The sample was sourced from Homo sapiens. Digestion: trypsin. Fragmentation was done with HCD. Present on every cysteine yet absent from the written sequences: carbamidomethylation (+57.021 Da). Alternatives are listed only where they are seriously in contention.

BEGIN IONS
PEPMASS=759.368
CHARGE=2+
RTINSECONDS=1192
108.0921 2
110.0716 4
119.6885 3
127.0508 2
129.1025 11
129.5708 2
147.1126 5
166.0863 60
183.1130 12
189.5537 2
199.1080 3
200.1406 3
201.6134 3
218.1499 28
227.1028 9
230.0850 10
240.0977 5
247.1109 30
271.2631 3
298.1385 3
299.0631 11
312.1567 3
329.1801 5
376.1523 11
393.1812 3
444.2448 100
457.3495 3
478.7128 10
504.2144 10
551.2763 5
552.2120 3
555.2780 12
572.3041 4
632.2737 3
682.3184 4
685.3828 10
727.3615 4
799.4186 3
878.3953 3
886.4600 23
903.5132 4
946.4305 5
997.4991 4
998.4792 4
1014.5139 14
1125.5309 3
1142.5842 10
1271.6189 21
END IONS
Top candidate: VM(+15.99)EQQSNLQPEAK
Confidence: almost certain
Mods: oxidation on M2 | Molecular formula: C62H104N18O24S | Calculated monoisotopic mass: 1516.7192 Da | From protein: MAX gene-associated protein (MGA, Q8IWI9) | Organism: Homo sapiens
Identified fragments:
129.1025 y1-H2O+
147.1126 y1+
183.1130 b2-CH4SO+
199.1080 internal-PE-CO
200.1406 y2-H2O+
218.1499 y2+
227.1028 internal-PE
247.1109 b2+
298.1385 internal-PEA
312.1567 b3-CH4SO+
329.1801 y3-H2O+
376.1523 b3+
444.2448 y4+
504.2144 b4+
555.2780 y5-NH3+
572.3041 y5+
632.2737 b5+
685.3828 y6+
727.3615 prec-CH4SO++
799.4186 y7+
886.4600 y8+
946.4305 b8+
997.4991 y9-NH3+
1014.5139 y9+
1142.5842 y10+
1271.6189 y11+